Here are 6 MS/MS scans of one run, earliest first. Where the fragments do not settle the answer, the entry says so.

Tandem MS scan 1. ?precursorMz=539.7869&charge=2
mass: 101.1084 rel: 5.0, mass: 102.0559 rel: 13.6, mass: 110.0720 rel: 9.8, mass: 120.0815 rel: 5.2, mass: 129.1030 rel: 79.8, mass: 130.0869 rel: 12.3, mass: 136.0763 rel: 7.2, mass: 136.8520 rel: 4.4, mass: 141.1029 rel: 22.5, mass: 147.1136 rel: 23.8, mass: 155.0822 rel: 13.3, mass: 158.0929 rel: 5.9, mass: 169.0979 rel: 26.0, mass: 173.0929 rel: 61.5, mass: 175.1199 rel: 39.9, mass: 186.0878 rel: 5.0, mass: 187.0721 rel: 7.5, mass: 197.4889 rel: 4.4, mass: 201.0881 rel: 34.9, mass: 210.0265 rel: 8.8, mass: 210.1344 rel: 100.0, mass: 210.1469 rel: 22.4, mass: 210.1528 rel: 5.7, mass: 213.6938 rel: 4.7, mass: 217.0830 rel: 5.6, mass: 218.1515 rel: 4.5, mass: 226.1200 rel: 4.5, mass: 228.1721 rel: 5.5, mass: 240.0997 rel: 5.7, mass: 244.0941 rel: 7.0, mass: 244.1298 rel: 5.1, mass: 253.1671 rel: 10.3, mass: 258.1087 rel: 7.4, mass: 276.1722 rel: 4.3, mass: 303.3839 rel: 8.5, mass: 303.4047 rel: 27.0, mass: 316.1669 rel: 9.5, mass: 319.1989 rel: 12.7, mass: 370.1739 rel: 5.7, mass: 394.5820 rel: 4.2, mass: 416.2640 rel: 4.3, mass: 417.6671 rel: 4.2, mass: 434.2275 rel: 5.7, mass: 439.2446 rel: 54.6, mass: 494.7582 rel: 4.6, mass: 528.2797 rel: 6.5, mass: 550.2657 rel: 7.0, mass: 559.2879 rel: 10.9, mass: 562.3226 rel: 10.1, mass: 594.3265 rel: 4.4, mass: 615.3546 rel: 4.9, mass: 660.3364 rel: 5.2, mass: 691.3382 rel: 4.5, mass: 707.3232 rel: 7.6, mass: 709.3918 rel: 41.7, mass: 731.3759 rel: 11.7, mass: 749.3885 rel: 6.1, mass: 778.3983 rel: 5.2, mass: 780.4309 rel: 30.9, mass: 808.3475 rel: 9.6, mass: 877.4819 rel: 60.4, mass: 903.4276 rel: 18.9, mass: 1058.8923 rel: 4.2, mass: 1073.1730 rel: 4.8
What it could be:
* AEPAFKDTAK with an M+1 precursor (0.99)
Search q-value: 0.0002
Peak annotations:
mass: 101.1084 rel: 5.0 assignment: Imm-K, mass: 102.0559 rel: 13.6 assignment: Imm-E, mass: 110.0720 rel: 9.8 assignment: none, mass: 120.0815 rel: 5.2 assignment: Imm-F, mass: 129.1030 rel: 79.8 assignment: y1-H2O, mass: 130.0869 rel: 12.3 assignment: y1-NH3, mass: 136.0763 rel: 7.2 assignment: none, mass: 136.8520 rel: 4.4 assignment: none, mass: 141.1029 rel: 22.5 assignment: none, mass: 147.1136 rel: 23.8 assignment: y1, mass: 155.0822 rel: 13.3 assignment: none, mass: 158.0929 rel: 5.9 assignment: none, mass: 169.0979 rel: 26.0 assignment: none, mass: 173.0929 rel: 61.5 assignment: a2, mass: 175.1199 rel: 39.9 assignment: none, mass: 186.0878 rel: 5.0 assignment: none, mass: 187.0721 rel: 7.5 assignment: none, mass: 197.4889 rel: 4.4 assignment: none, mass: 201.0881 rel: 34.9 assignment: b2, mass: 210.0265 rel: 8.8 assignment: none, mass: 210.1344 rel: 100.0 assignment: none, mass: 210.1469 rel: 22.4 assignment: none, mass: 210.1528 rel: 5.7 assignment: none, mass: 213.6938 rel: 4.7 assignment: none, mass: 217.0830 rel: 5.6 assignment: none, mass: 218.1515 rel: 4.5 assignment: y2, mass: 226.1200 rel: 4.5 assignment: none, mass: 228.1721 rel: 5.5 assignment: none, mass: 240.0997 rel: 5.7 assignment: none, mass: 244.0941 rel: 7.0 assignment: none, mass: 244.1298 rel: 5.1 assignment: none, mass: 253.1671 rel: 10.3 assignment: none, mass: 258.1087 rel: 7.4 assignment: none, mass: 276.1722 rel: 4.3 assignment: none, mass: 303.3839 rel: 8.5 assignment: none, mass: 303.4047 rel: 27.0 assignment: none, mass: 316.1669 rel: 9.5 assignment: PAF internal, mass: 319.1989 rel: 12.7 assignment: y3, mass: 370.1739 rel: 5.7 assignment: none, mass: 394.5820 rel: 4.2 assignment: none, mass: 416.2640 rel: 4.3 assignment: none, mass: 417.6671 rel: 4.2 assignment: none, mass: 434.2275 rel: 5.7 assignment: y4, mass: 439.2446 rel: 54.6 assignment: y8^2, mass: 494.7582 rel: 4.6 assignment: y9-H2O^2, mass: 528.2797 rel: 6.5 assignment: none, mass: 550.2657 rel: 7.0 assignment: none, mass: 559.2879 rel: 10.9 assignment: PAFKD internal, mass: 562.3226 rel: 10.1 assignment: y5, mass: 594.3265 rel: 4.4 assignment: none, mass: 615.3546 rel: 4.9 assignment: none, mass: 660.3364 rel: 5.2 assignment: PAFKDT internal, mass: 691.3382 rel: 4.5 assignment: none, mass: 707.3232 rel: 7.6 assignment: none, mass: 709.3918 rel: 41.7 assignment: y6, mass: 731.3759 rel: 11.7 assignment: none, mass: 749.3885 rel: 6.1 assignment: none, mass: 778.3983 rel: 5.2 assignment: none, mass: 780.4309 rel: 30.9 assignment: y7, mass: 808.3475 rel: 9.6 assignment: none, mass: 877.4819 rel: 60.4 assignment: y8, mass: 903.4276 rel: 18.9 assignment: none, mass: 1058.8923 rel: 4.2 assignment: none, mass: 1073.1730 rel: 4.8 assignment: none

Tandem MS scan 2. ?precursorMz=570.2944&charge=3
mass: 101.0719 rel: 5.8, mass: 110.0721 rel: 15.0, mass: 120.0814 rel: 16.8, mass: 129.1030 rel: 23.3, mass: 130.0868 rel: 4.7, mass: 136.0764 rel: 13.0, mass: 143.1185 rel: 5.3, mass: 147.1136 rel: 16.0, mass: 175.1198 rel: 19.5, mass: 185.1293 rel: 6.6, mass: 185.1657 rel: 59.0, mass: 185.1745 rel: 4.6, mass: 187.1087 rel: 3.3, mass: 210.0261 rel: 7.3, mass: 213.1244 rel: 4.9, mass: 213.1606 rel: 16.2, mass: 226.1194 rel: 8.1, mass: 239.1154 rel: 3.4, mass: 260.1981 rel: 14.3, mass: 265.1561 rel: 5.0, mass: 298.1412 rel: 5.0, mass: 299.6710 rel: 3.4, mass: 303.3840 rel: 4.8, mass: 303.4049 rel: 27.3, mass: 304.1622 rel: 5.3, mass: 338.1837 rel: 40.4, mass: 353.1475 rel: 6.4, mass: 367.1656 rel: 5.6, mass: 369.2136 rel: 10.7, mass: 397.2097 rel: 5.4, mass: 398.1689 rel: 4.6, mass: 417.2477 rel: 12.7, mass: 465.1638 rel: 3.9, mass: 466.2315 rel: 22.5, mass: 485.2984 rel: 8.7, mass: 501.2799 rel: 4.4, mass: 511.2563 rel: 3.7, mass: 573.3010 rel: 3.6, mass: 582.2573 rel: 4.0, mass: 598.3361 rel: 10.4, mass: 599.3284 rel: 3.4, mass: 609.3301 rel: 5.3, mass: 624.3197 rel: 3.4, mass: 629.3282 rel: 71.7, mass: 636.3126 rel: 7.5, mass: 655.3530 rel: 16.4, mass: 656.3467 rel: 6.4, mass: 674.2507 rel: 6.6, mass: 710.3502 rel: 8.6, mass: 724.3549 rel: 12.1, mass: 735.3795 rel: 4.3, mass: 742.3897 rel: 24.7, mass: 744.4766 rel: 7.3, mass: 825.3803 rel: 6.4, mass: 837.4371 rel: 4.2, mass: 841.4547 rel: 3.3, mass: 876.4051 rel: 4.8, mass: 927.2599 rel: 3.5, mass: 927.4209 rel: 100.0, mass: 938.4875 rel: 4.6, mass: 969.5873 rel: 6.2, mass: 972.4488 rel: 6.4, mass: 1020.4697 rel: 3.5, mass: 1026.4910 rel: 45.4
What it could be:
* KRENNQTIDYADIK with an M+1 precursor (0.50)
* KRENN(+0.98)QTIDYADIK (0.15)
* KREN(+0.98)NQTIDYADIK (0.15)
* KRENNQ(+0.98)TIDYADIK (0.05)
Either deamidation, or the instrument picked a heavier isotope.
Peak annotations (top candidate):
mass: 101.0719 rel: 5.8 assignment: Imm-Q, mass: 110.0721 rel: 15.0 assignment: none, mass: 120.0814 rel: 16.8 assignment: none, mass: 129.1030 rel: 23.3 assignment: y1-H2O, mass: 130.0868 rel: 4.7 assignment: y1-NH3, mass: 136.0764 rel: 13.0 assignment: Imm-Y, mass: 143.1185 rel: 5.3 assignment: none, mass: 147.1136 rel: 16.0 assignment: y1, mass: 175.1198 rel: 19.5 assignment: none, mass: 185.1293 rel: 6.6 assignment: none, mass: 185.1657 rel: 59.0 assignment: none, mass: 185.1745 rel: 4.6 assignment: none, mass: 187.1087 rel: 3.3 assignment: none, mass: 210.0261 rel: 7.3 assignment: none, mass: 213.1244 rel: 4.9 assignment: none, mass: 213.1606 rel: 16.2 assignment: none, mass: 226.1194 rel: 8.1 assignment: none, mass: 239.1154 rel: 3.4 assignment: none, mass: 260.1981 rel: 14.3 assignment: y2, mass: 265.1561 rel: 5.0 assignment: none, mass: 298.1412 rel: 5.0 assignment: none, mass: 299.6710 rel: 3.4 assignment: none, mass: 303.3840 rel: 4.8 assignment: none, mass: 303.4049 rel: 27.3 assignment: none, mass: 304.1622 rel: 5.3 assignment: none, mass: 338.1837 rel: 40.4 assignment: none, mass: 353.1475 rel: 6.4 assignment: none, mass: 367.1656 rel: 5.6 assignment: none, mass: 369.2136 rel: 10.7 assignment: none, mass: 397.2097 rel: 5.4 assignment: none, mass: 398.1689 rel: 4.6 assignment: none, mass: 417.2477 rel: 12.7 assignment: none, mass: 465.1638 rel: 3.9 assignment: none, mass: 466.2315 rel: 22.5 assignment: none, mass: 485.2984 rel: 8.7 assignment: none, mass: 501.2799 rel: 4.4 assignment: none, mass: 511.2563 rel: 3.7 assignment: none, mass: 573.3010 rel: 3.6 assignment: none, mass: 582.2573 rel: 4.0 assignment: none, mass: 598.3361 rel: 10.4 assignment: none, mass: 599.3284 rel: 3.4 assignment: none, mass: 609.3301 rel: 5.3 assignment: y5, mass: 624.3197 rel: 3.4 assignment: b5-H2O, mass: 629.3282 rel: 71.7 assignment: none, mass: 636.3126 rel: 7.5 assignment: none, mass: 655.3530 rel: 16.4 assignment: none, mass: 656.3467 rel: 6.4 assignment: none, mass: 674.2507 rel: 6.6 assignment: none, mass: 710.3502 rel: 8.6 assignment: none, mass: 724.3549 rel: 12.1 assignment: y6, mass: 735.3795 rel: 4.3 assignment: none, mass: 742.3897 rel: 24.7 assignment: none, mass: 744.4766 rel: 7.3 assignment: none, mass: 825.3803 rel: 6.4 assignment: none, mass: 837.4371 rel: 4.2 assignment: y7, mass: 841.4547 rel: 3.3 assignment: none, mass: 876.4051 rel: 4.8 assignment: none, mass: 927.2599 rel: 3.5 assignment: none, mass: 927.4209 rel: 100.0 assignment: none, mass: 938.4875 rel: 4.6 assignment: y8, mass: 969.5873 rel: 6.2 assignment: none, mass: 972.4488 rel: 6.4 assignment: none, mass: 1020.4697 rel: 3.5 assignment: none, mass: 1026.4910 rel: 45.4 assignment: none

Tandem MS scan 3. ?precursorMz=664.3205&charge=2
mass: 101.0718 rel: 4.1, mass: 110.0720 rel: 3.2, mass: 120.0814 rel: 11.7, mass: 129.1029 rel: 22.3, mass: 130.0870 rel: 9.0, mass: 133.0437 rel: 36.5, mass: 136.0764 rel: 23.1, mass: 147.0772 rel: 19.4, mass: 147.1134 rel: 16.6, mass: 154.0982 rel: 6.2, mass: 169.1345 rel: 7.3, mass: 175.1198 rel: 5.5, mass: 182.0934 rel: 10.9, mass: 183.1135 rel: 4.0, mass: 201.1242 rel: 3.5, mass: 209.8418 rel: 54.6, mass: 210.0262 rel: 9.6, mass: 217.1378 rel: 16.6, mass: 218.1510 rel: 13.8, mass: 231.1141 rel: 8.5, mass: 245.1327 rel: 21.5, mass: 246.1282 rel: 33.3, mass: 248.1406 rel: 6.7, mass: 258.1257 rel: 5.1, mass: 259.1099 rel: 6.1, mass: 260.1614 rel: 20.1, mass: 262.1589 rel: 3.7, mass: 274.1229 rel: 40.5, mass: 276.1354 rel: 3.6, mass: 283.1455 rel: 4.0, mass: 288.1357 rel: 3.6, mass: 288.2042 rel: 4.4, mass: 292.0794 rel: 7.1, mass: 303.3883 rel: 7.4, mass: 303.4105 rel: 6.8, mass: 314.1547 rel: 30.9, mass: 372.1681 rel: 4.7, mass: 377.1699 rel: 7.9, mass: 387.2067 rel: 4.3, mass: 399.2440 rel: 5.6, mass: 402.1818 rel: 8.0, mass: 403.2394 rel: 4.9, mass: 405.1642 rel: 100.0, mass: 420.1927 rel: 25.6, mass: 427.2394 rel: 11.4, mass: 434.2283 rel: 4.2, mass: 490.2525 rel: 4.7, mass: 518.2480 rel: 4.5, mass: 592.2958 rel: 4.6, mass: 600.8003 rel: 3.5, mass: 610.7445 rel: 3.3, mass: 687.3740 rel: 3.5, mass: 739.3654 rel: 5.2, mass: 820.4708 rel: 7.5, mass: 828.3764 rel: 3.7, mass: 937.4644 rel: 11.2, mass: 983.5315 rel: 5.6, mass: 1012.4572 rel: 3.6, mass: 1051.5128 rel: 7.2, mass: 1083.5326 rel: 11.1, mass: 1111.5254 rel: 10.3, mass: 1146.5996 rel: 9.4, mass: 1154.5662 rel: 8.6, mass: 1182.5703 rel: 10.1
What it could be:
* QFNPTFSASEAK with an M+1 precursor (0.90)
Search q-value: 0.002
Peak annotations:
mass: 101.0718 rel: 4.1 assignment: a1, mass: 110.0720 rel: 3.2 assignment: none, mass: 120.0814 rel: 11.7 assignment: Imm-F, mass: 129.1029 rel: 22.3 assignment: y1-H2O, mass: 130.0870 rel: 9.0 assignment: y1-NH3, mass: 133.0437 rel: 36.5 assignment: none, mass: 136.0764 rel: 23.1 assignment: none, mass: 147.0772 rel: 19.4 assignment: none, mass: 147.1134 rel: 16.6 assignment: y1, mass: 154.0982 rel: 6.2 assignment: none, mass: 169.1345 rel: 7.3 assignment: none, mass: 175.1198 rel: 5.5 assignment: none, mass: 182.0934 rel: 10.9 assignment: none, mass: 183.1135 rel: 4.0 assignment: none, mass: 201.1242 rel: 3.5 assignment: y2-NH3, mass: 209.8418 rel: 54.6 assignment: none, mass: 210.0262 rel: 9.6 assignment: none, mass: 217.1378 rel: 16.6 assignment: none, mass: 218.1510 rel: 13.8 assignment: y2, mass: 231.1141 rel: 8.5 assignment: none, mass: 245.1327 rel: 21.5 assignment: none, mass: 246.1282 rel: 33.3 assignment: none, mass: 248.1406 rel: 6.7 assignment: a2, mass: 258.1257 rel: 5.1 assignment: b2-H2O, mass: 259.1099 rel: 6.1 assignment: b2-NH3, mass: 260.1614 rel: 20.1 assignment: none, mass: 262.1589 rel: 3.7 assignment: none, mass: 274.1229 rel: 40.5 assignment: none, mass: 276.1354 rel: 3.6 assignment: b2, mass: 283.1455 rel: 4.0 assignment: none, mass: 288.1357 rel: 3.6 assignment: y6-NH3^2, mass: 288.2042 rel: 4.4 assignment: none, mass: 292.0794 rel: 7.1 assignment: none, mass: 303.3883 rel: 7.4 assignment: none, mass: 303.4105 rel: 6.8 assignment: none, mass: 314.1547 rel: 30.9 assignment: none, mass: 372.1681 rel: 4.7 assignment: b3-H2O, mass: 377.1699 rel: 7.9 assignment: none, mass: 387.2067 rel: 4.3 assignment: none, mass: 399.2440 rel: 5.6 assignment: none, mass: 402.1818 rel: 8.0 assignment: none, mass: 403.2394 rel: 4.9 assignment: none, mass: 405.1642 rel: 100.0 assignment: none, mass: 420.1927 rel: 25.6 assignment: none, mass: 427.2394 rel: 11.4 assignment: none, mass: 434.2283 rel: 4.2 assignment: y4, mass: 490.2525 rel: 4.7 assignment: none, mass: 518.2480 rel: 4.5 assignment: none, mass: 592.2958 rel: 4.6 assignment: y6, mass: 600.8003 rel: 3.5 assignment: none, mass: 610.7445 rel: 3.3 assignment: none, mass: 687.3740 rel: 3.5 assignment: none, mass: 739.3654 rel: 5.2 assignment: y7, mass: 820.4708 rel: 7.5 assignment: none, mass: 828.3764 rel: 3.7 assignment: none, mass: 937.4644 rel: 11.2 assignment: y9, mass: 983.5315 rel: 5.6 assignment: none, mass: 1012.4572 rel: 3.6 assignment: none, mass: 1051.5128 rel: 7.2 assignment: y10, mass: 1083.5326 rel: 11.1 assignment: none, mass: 1111.5254 rel: 10.3 assignment: none, mass: 1146.5996 rel: 9.4 assignment: none, mass: 1154.5662 rel: 8.6 assignment: none, mass: 1182.5703 rel: 10.1 assignment: none

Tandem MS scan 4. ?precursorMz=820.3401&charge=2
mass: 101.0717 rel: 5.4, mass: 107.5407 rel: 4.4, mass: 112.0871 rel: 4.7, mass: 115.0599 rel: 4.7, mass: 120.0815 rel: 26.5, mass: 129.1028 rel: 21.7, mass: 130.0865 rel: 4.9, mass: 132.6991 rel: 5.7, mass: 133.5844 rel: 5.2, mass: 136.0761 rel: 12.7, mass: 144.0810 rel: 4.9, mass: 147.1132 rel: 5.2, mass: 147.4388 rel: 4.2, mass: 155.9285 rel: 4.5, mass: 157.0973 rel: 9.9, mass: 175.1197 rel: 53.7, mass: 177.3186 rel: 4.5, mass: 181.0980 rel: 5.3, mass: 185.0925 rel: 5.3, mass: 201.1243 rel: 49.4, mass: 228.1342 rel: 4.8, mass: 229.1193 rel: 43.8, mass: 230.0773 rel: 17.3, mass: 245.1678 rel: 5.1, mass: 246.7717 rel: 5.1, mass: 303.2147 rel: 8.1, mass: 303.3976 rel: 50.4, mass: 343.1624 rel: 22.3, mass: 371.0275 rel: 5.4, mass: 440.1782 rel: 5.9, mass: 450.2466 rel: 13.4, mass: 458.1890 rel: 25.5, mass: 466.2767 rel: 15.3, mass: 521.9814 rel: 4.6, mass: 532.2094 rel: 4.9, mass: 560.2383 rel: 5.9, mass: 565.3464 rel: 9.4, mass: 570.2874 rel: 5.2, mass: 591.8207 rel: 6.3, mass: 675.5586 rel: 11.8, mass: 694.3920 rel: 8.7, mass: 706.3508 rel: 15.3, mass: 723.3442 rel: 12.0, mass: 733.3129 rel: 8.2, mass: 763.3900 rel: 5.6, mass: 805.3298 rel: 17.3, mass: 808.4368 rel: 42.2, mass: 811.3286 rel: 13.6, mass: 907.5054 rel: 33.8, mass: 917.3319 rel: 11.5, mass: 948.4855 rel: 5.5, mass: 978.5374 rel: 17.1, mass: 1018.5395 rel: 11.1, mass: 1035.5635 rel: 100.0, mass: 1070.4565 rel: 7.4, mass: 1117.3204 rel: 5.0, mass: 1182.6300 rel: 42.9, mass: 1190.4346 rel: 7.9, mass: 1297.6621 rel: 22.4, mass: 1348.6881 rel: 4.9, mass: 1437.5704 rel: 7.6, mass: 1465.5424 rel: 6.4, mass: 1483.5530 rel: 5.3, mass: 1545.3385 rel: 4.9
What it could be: no confident match

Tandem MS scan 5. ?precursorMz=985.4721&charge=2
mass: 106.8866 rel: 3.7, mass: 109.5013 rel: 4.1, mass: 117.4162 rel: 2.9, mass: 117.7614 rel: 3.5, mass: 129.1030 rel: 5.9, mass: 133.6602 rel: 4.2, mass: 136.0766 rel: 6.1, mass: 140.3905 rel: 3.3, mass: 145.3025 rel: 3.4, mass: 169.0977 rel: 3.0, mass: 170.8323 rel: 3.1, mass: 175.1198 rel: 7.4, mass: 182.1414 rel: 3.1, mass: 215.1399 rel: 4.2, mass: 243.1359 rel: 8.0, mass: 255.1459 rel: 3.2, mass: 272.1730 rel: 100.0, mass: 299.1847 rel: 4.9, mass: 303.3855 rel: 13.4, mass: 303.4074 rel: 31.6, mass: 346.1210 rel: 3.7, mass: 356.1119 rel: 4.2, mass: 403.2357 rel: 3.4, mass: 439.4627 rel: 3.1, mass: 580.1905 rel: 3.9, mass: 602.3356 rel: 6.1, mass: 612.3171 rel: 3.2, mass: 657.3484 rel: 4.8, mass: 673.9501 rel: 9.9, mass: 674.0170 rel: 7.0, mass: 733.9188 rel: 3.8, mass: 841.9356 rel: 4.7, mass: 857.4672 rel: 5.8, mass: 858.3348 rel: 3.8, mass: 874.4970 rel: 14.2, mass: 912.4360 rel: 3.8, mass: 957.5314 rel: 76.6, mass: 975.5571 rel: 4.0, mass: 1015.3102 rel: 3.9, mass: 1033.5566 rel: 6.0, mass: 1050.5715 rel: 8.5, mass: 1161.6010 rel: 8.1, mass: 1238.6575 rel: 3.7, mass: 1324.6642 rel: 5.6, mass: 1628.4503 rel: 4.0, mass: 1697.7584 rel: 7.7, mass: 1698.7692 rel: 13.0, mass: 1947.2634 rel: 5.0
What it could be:
* IEEDSAYEMLTTAKDPR with an M+1 precursor (0.80)
Peak annotations:
mass: 106.8866 rel: 3.7 assignment: none, mass: 109.5013 rel: 4.1 assignment: none, mass: 117.4162 rel: 2.9 assignment: none, mass: 117.7614 rel: 3.5 assignment: none, mass: 129.1030 rel: 5.9 assignment: none, mass: 133.6602 rel: 4.2 assignment: none, mass: 136.0766 rel: 6.1 assignment: Imm-Y, mass: 140.3905 rel: 3.3 assignment: none, mass: 145.3025 rel: 3.4 assignment: none, mass: 169.0977 rel: 3.0 assignment: none, mass: 170.8323 rel: 3.1 assignment: none, mass: 175.1198 rel: 7.4 assignment: y1, mass: 182.1414 rel: 3.1 assignment: none, mass: 215.1399 rel: 4.2 assignment: a2, mass: 243.1359 rel: 8.0 assignment: b2, mass: 255.1459 rel: 3.2 assignment: y2-NH3, mass: 272.1730 rel: 100.0 assignment: y2, mass: 299.1847 rel: 4.9 assignment: none, mass: 303.3855 rel: 13.4 assignment: none, mass: 303.4074 rel: 31.6 assignment: none, mass: 346.1210 rel: 3.7 assignment: none, mass: 356.1119 rel: 4.2 assignment: none, mass: 403.2357 rel: 3.4 assignment: none, mass: 439.4627 rel: 3.1 assignment: none, mass: 580.1905 rel: 3.9 assignment: none, mass: 602.3356 rel: 6.1 assignment: none, mass: 612.3171 rel: 3.2 assignment: none, mass: 657.3484 rel: 4.8 assignment: none, mass: 673.9501 rel: 9.9 assignment: none, mass: 674.0170 rel: 7.0 assignment: none, mass: 733.9188 rel: 3.8 assignment: none, mass: 841.9356 rel: 4.7 assignment: none, mass: 857.4672 rel: 5.8 assignment: none, mass: 858.3348 rel: 3.8 assignment: none, mass: 874.4970 rel: 14.2 assignment: none, mass: 912.4360 rel: 3.8 assignment: none, mass: 957.5314 rel: 76.6 assignment: none, mass: 975.5571 rel: 4.0 assignment: none, mass: 1015.3102 rel: 3.9 assignment: none, mass: 1033.5566 rel: 6.0 assignment: none, mass: 1050.5715 rel: 8.5 assignment: none, mass: 1161.6010 rel: 8.1 assignment: y10, mass: 1238.6575 rel: 3.7 assignment: none, mass: 1324.6642 rel: 5.6 assignment: y11, mass: 1628.4503 rel: 4.0 assignment: none, mass: 1697.7584 rel: 7.7 assignment: b15, mass: 1698.7692 rel: 13.0 assignment: b15 iso1, mass: 1947.2634 rel: 5.0 assignment: none

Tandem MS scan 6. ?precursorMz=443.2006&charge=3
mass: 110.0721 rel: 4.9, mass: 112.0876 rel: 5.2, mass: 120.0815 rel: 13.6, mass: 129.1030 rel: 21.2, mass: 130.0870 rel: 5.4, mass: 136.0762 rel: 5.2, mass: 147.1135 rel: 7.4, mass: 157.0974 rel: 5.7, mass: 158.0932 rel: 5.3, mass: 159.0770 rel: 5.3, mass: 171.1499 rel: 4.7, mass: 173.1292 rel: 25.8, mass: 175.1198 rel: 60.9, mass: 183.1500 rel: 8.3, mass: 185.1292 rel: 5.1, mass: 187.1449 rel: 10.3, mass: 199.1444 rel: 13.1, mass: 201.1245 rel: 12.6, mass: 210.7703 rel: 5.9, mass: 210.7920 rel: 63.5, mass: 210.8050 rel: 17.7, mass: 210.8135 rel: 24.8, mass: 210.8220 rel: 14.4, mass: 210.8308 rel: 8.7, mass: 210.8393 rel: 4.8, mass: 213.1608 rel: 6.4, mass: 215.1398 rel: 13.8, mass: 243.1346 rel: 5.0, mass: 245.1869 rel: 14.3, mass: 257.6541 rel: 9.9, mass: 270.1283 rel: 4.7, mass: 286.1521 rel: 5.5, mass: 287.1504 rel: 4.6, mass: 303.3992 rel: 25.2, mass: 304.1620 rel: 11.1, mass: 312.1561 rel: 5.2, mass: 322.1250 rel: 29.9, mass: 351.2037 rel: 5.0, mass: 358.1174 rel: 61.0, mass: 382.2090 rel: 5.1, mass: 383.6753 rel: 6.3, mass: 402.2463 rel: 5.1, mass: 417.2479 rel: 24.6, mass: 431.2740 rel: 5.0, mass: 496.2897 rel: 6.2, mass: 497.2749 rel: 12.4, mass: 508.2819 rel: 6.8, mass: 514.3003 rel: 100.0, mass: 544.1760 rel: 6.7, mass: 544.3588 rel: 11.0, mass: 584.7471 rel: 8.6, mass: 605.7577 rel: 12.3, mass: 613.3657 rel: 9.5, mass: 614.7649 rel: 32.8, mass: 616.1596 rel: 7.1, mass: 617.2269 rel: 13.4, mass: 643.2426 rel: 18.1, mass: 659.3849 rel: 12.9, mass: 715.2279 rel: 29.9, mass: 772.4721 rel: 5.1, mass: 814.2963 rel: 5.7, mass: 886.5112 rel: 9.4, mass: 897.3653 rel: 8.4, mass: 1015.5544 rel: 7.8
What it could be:
* VGEEFDVPLER, carrying a calcium ion in place of two protons (+37.947 Da) at an undetermined site (0.90)
Peak annotations:
mass: 110.0721 rel: 4.9 assignment: none, mass: 112.0876 rel: 5.2 assignment: Imm-R-NH3, mass: 120.0815 rel: 13.6 assignment: Imm-F, mass: 129.1030 rel: 21.2 assignment: a2, mass: 130.0870 rel: 5.4 assignment: none, mass: 136.0762 rel: 5.2 assignment: none, mass: 147.1135 rel: 7.4 assignment: none, mass: 157.0974 rel: 5.7 assignment: b2, mass: 158.0932 rel: 5.3 assignment: y1-NH3, mass: 159.0770 rel: 5.3 assignment: none, mass: 171.1499 rel: 4.7 assignment: none, mass: 173.1292 rel: 25.8 assignment: none, mass: 175.1198 rel: 60.9 assignment: y1, mass: 183.1500 rel: 8.3 assignment: none, mass: 185.1292 rel: 5.1 assignment: none, mass: 187.1449 rel: 10.3 assignment: none, mass: 199.1444 rel: 13.1 assignment: none, mass: 201.1245 rel: 12.6 assignment: none, mass: 210.7703 rel: 5.9 assignment: none, mass: 210.7920 rel: 63.5 assignment: none, mass: 210.8050 rel: 17.7 assignment: none, mass: 210.8135 rel: 24.8 assignment: none, mass: 210.8220 rel: 14.4 assignment: none, mass: 210.8308 rel: 8.7 assignment: none, mass: 210.8393 rel: 4.8 assignment: none, mass: 213.1608 rel: 6.4 assignment: none, mass: 215.1398 rel: 13.8 assignment: LE-CO internal, mass: 243.1346 rel: 5.0 assignment: LE internal, mass: 245.1869 rel: 14.3 assignment: none, mass: 257.6541 rel: 9.9 assignment: y4^2, mass: 270.1283 rel: 4.7 assignment: none, mass: 286.1521 rel: 5.5 assignment: y2-H2O, mass: 287.1504 rel: 4.6 assignment: none, mass: 303.3992 rel: 25.2 assignment: none, mass: 304.1620 rel: 11.1 assignment: y2, mass: 312.1561 rel: 5.2 assignment: none, mass: 322.1250 rel: 29.9 assignment: none, mass: 351.2037 rel: 5.0 assignment: none, mass: 358.1174 rel: 61.0 assignment: none, mass: 382.2090 rel: 5.1 assignment: none, mass: 383.6753 rel: 6.3 assignment: y6^2, mass: 402.2463 rel: 5.1 assignment: none, mass: 417.2479 rel: 24.6 assignment: y3, mass: 431.2740 rel: 5.0 assignment: none, mass: 496.2897 rel: 6.2 assignment: y4-H2O, mass: 497.2749 rel: 12.4 assignment: y4-NH3, mass: 508.2819 rel: 6.8 assignment: none, mass: 514.3003 rel: 100.0 assignment: y4, mass: 544.1760 rel: 6.7 assignment: none, mass: 544.3588 rel: 11.0 assignment: none, mass: 584.7471 rel: 8.6 assignment: none, mass: 605.7577 rel: 12.3 assignment: y10-H2O^2, mass: 613.3657 rel: 9.5 assignment: y5, mass: 614.7649 rel: 32.8 assignment: y10^2, mass: 616.1596 rel: 7.1 assignment: none, mass: 617.2269 rel: 13.4 assignment: none, mass: 643.2426 rel: 18.1 assignment: none, mass: 659.3849 rel: 12.9 assignment: none, mass: 715.2279 rel: 29.9 assignment: b6, mass: 772.4721 rel: 5.1 assignment: none, mass: 814.2963 rel: 5.7 assignment: b7, mass: 886.5112 rel: 9.4 assignment: none, mass: 897.3653 rel: 8.4 assignment: none, mass: 1015.5544 rel: 7.8 assignment: none

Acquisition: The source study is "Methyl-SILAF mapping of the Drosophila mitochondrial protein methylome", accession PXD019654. This sample is of Drosophila melanogaster origin. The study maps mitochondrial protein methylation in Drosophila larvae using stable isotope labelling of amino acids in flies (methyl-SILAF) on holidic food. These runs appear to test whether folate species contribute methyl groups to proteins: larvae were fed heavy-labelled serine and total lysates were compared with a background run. Digestion protease: trypsin. The method of fragmentation was HCD.